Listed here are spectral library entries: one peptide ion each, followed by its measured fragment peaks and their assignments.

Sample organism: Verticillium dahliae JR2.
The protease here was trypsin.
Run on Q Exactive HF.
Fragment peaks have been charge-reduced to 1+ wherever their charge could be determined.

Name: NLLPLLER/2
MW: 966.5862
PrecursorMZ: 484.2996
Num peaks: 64
70.066 7 imm P
72.081 4
84.045 1 imm E-H2O
84.081 2
86.097 39 imm L/I
87.045 4
87.055 1 a1
88.040 4
89.060 3
102.055 2 imm E
110.072 4
120.081 17
129.103 4
130.065 2
130.086 2
133.086 2
136.075 2
141.066 4
141.102 1
147.113 6
155.118 4
159.076 7
159.092 2
175.119 13 y1
183.113 6
183.149 5 int(LP-CO)
187.071 4
200.140 53 a2
201.123 2
204.135 1
211.144 4 int(LP)
213.099 11
219.148 1
222.739 2
228.109 1
228.134 29 b2
239.113 1
260.197 6
267.148 3
282.181 6
291.165 2
295.145 1
304.162 1 y2
314.145 5
323.207 3 b3-H2O
324.190 3 b3-NH3
324.230 1 int(LLP)
341.218 22 b3
362.204 3
375.223 3
376.187 3
381.223 1
409.217 2
417.245 3 y3
488.307 3
530.326 3 y4
578.274 3
610.359 4 y5-NH3
627.383 100 y5
635.378 4
720.412 1
740.469 23 y6
782.436 2
863.536 2
Estimated confidence: confident

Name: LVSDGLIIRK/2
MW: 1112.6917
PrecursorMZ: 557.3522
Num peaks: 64
84.045 15
84.081 22 imm K-NH3
86.097 71 imm L/I
101.071 9
102.056 15
110.072 9
120.081 11
127.087 6
129.066 5
129.102 66 y1-H2O
130.086 12 y1-NH3
136.076 34
142.086 6
143.118 22
147.113 17 y1
159.113 6
167.081 9
169.097 9
171.077 7
171.113 5
173.092 5
173.128 5
175.119 11
178.053 6
183.113 5
185.092 7
185.165 88 a2
187.072 7
187.108 72
193.097 5
200.139 5
201.087 5
201.123 8
213.087 6
213.160 32 b2
215.103 11
217.082 7
218.150 5
242.187 17
244.093 5
244.166 6
286.085 14
288.119 11
300.153 5
325.150 6
359.156 5 int(VSDG)
385.155 11
396.188 6
403.162 7
416.300 6 y3
487.253 4
516.249 4
529.386 10 y4
582.360 4
644.362 6
699.488 25 y6
773.455 8
814.519 9 y7
843.457 9
901.547 100 y8
1000.609 4
1000.616 6 y9
1069.473 5
1113.509 18
Estimated confidence: confident

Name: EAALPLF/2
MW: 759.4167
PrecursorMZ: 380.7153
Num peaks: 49
55.317 1
56.682 1
70.066 63 imm P
70.975 2
72.082 2
81.071 2
86.097 76 imm L/I
87.045 2
89.060 6
95.085 2
99.045 3
116.070 2
120.081 100 imm F
131.049 2
133.086 2
133.228 2
149.060 2
163.992 2
166.086 99 y1
183.077 2 b2-H2O
183.150 22 int(LP-CO)
185.874 2
189.076 8
201.087 4 b2
211.144 12 int(LP)
213.112 4
224.597 3
226.118 4
227.104 3
227.560 2
231.123 15
254.113 8 b3-H2O
270.021 2
272.124 37 b3
279.169 3 y2
282.181 2 int(ALP)
284.011 2
298.140 4
339.202 16
340.185 14
345.155 9
357.214 9 a4
367.198 15 b4-H2O
369.177 12
385.210 16 b4
411.224 2
454.265 8 a5
464.249 2 b5-H2O
482.259 3 b5
Estimated confidence: fairly confident

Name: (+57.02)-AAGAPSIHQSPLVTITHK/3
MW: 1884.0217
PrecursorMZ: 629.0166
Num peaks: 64
136.076 9
141.102 3
155.081 4
156.077 3
159.092 3
167.081 3 int(PS-H2O)
172.108 100 a2
183.076 3
185.092 4 int(PS)
200.103 44 b2
212.104 24
223.194 4
223.216 3
239.114 4 b3-H2O
257.124 34 b3
266.124 8 int(HQ)
266.160 11 y2-H2O
283.140 4
284.172 17 y2
295.139 3
298.174 3 int(PSI)
328.161 4 b4
385.220 21 y3
408.224 8
435.232 9 int(PSIH)
452.258 2
498.300 7 y4
512.811 17
521.782 2
530.822 2
535.296 3
563.299 15
564.291 2
580.322 3
599.352 19 y5
621.855 3 y11-H2O++
630.861 14 y11++
631.354 10
632.319 3
650.329 4 int(PSIHQS)
687.400 3 y12++
690.385 3
691.349 7
698.420 4 y6
770.434 4 y14-H2O++
770.929 9 y14-NH3++
778.388 3
780.438 12
815.444 3
834.454 2
908.552 23 y8
959.534 2
977.558 3
995.586 34 y9
1087.587 5
1106.636 8
1123.630 9
1255.652 10
1260.719 13 y11
1261.698 10
1557.877 71 y14
1571.249 3
1685.936 66 y16
1756.963 18 y17
Estimated confidence: fairly confident

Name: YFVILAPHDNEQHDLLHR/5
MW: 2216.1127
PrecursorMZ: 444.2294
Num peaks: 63
157.134 6 int(LA-CO)
166.062 3
167.055 3
168.698 1
168.739 1
173.129 3
175.119 10 y1
185.129 2 int(LA)
185.165 17 int(VI-CO)
198.403 1
199.181 8 int(IL-CO)
201.446 1
207.123 2 int(PH-CO)
213.160 5 int(VI)
219.149 14 int(FV-CO)
225.043 4
227.176 7 int(IL)
235.119 12 int(PH)
238.123 2
247.145 2 int(FV)
251.151 2 int(LH)
253.094 3 int(HD)
283.144 39 a2
298.214 1 int(ILA)
304.179 1
305.177 2
311.139 12 b2
312.178 8 y2
341.017 11
342.995 2
350.145 2 int(PHD)
359.028 100
395.718 5 y6++
410.207 2 b3
425.263 8 y3
429.089 16
438.664 2
450.743 2 y7-H2O++
451.235 4 y7-NH3++
466.217 2
475.221 2
487.191 5
496.181 2 int(HDNE)
498.240 2
498.567 3
538.342 14 y4
564.316 4
581.294 3 y9++
624.233 2
652.330 2
653.374 17 y5
698.821 2 y11-NH3++
721.290 2 int(PHDNEQ)
747.344 2 y12-NH3++
747.856 1
790.429 6 y6
791.392 6 y13++
791.880 2
1077.947 1
1276.598 21 y10
1413.662 51 y11
1510.717 62 y12
1568.125 3
Estimated confidence: confident